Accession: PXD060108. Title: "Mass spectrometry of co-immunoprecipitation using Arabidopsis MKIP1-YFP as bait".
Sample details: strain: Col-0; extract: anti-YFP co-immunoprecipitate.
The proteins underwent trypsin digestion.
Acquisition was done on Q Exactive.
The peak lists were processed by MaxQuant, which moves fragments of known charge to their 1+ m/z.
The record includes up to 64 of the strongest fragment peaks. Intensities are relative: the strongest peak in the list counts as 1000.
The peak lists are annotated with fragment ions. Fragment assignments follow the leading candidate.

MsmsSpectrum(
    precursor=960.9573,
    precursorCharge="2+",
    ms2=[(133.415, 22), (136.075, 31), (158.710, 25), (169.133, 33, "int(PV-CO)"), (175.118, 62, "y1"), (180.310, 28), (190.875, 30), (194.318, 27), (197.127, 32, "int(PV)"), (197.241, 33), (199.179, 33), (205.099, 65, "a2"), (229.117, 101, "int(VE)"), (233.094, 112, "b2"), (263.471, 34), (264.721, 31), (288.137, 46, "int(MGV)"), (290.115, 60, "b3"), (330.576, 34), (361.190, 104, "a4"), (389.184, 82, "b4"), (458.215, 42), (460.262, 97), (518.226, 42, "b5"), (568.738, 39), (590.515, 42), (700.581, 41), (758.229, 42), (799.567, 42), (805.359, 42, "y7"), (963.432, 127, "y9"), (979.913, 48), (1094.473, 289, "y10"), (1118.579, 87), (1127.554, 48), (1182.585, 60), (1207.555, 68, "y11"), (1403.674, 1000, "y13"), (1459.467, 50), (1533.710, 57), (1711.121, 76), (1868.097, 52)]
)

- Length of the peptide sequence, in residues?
  18 residues long.

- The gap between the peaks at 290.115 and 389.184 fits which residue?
  The residue mass of valine (V) is 99.068, which matches the gap of 99.069.

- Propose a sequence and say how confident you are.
  - TMGVEPVIMSAGELESDR | 0.99

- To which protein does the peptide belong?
  Ribulose bisphosphate carboxylase/oxygenase activase, chloroplastic (At1g73110, A0A5S9WTY3), residues 187 to 204 (other genes whose proteins hold it: 1).

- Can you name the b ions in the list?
  b2, b3, b4 and b5.